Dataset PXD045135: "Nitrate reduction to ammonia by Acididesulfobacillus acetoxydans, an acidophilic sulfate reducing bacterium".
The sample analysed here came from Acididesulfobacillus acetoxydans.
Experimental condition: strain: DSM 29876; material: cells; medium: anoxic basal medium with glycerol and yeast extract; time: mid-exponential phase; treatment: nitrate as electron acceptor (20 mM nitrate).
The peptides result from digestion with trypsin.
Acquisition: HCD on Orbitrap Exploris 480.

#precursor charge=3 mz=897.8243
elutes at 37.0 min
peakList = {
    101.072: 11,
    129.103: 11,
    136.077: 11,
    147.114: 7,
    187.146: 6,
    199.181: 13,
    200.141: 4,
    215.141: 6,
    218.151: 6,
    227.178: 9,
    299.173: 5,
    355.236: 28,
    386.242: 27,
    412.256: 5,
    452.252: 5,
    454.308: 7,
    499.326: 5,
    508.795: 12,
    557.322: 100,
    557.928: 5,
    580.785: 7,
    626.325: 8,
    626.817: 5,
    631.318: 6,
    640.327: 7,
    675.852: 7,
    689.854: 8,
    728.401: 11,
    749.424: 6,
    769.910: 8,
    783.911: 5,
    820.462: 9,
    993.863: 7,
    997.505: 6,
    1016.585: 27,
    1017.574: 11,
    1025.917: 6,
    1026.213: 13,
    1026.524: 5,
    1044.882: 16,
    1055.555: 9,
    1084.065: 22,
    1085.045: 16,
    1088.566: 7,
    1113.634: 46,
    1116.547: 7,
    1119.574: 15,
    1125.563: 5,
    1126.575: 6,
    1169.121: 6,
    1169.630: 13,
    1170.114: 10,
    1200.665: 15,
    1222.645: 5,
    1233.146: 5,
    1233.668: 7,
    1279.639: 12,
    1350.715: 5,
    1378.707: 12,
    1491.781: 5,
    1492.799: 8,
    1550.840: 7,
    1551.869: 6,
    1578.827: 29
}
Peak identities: y1 (147.114); y2 (218.151); y4 (386.242); y5 (499.326); y7 (749.424); y8 (820.462); y10 (1016.585); y10++ (508.795); y11 (1113.634); y11++ (557.322); y12 (1200.665); y21++ (1055.555); y22++ (1084.065); y23++ (1119.574); y24++ (1169.121); y25++ (1233.146); b2 (227.178); b3 (355.236); b4 (454.308); b13 (1279.639); b14 (1378.707); b15 (1491.781); b16 (1578.827); y1-H2O (129.103); y2-H2O (200.141); b11-H2O (997.505); a2 (199.181); a14 (1350.715); int QVA (299.173); int IQVA (412.256); int PPVAS (452.252); Q immonium (101.072); Y immonium (136.077); y24++ isotope (1169.630)
Candidates:
1. LIQVAGPAGEGTYVLSPPVASYLPAAK + a sodium ion in place of a proton (+21.982 Da) (site open)	0.90
Protein match: Leu/Ile/Val-binding protein family signature (DEACI_1620, A0A8S0XWE0) | Location: 273-299